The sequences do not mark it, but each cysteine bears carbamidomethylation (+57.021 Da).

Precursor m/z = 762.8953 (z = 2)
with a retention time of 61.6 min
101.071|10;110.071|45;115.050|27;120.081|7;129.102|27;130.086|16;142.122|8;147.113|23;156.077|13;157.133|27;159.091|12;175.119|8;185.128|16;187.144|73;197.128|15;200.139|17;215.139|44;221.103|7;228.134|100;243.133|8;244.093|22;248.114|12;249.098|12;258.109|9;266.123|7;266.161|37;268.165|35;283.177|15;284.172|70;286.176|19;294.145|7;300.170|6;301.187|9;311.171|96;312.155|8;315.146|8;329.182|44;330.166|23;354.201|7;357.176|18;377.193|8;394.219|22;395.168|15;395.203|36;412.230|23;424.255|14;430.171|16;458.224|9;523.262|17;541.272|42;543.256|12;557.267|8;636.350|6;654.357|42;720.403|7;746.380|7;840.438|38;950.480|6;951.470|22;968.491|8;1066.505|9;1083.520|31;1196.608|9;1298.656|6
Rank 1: [Carbamyl]-ALTLDQWLEQHK
How sure: almost certain, 99%
Mods: carbamylation on the N-terminus
Precursor error: +1.8 ppm
Share of listed intensity explained: 83%
Bond coverage: 11 of 11
Protein's organism: Homo sapiens
Order taken from the database: none
Peaks accounted for:
101.071 imm Q
110.071 imm H
115.050 b1
129.102 y1-H2O
130.086 y1-NH3
147.113 y1
159.091 imm W
187.144 internal LT-CO
197.128 internal LT-H2O
200.139 a2
215.139 internal LT
228.134 b2
243.133 internal LE
244.093 internal DQ
258.109 internal EQ
266.123 internal QH
266.161 y2-H2O
284.172 y2
300.170 internal WL
301.187 a3
311.171 b3-H2O
312.155 internal TLD-H2O
315.146 internal QW
329.182 b3
330.166 internal TLD
357.176 internal LDQ
394.219 y3-H2O
395.168 internal EQH
395.203 y3-NH3
412.230 y3
424.255 b4-H2O
430.171 internal DQW
458.224 internal TLDQ
523.262 y4-H2O
541.272 y4
543.256 internal LDQW
636.350 y5-H2O
654.357 y5
840.438 y6
950.480 y7-H2O
951.470 y7-NH3
968.491 y7
1083.520 y8
1196.608 y9

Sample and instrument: Taxonomy: Homo sapiens. Sample conditions: clinical group: histologically normal; time: adult; material: CD4+ T cells; extract: basic reversed-phase peptide fractionation; method: basic reversed-phase fractionation, LTQ Orbitrap Velos; fraction: 18. Proteins were subjected to digestion with trypsin. The data were collected using HCD fragmentation.